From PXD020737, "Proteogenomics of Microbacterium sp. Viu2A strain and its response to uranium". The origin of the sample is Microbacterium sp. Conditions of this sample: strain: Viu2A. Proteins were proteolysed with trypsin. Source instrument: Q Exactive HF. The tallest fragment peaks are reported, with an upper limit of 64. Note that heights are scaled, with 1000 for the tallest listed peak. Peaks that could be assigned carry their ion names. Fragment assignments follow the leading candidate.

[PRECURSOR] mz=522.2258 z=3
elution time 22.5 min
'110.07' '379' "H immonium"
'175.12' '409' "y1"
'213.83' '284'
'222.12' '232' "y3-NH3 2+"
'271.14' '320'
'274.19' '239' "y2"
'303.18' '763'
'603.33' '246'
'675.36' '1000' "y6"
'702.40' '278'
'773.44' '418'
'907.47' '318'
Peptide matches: {"M[+15.9949]ENM[+15.9949]TNHGTGWVR": "90%"}
Monoisotopic mass: 1563.6558 Da; Error: -0.2 ppm; Matched intensity: 46%; Bonds covered: 3 of 12; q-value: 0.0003; Measured neutral mass: 1563.656 Da; Order taken from the database: M1-H7, G8-W11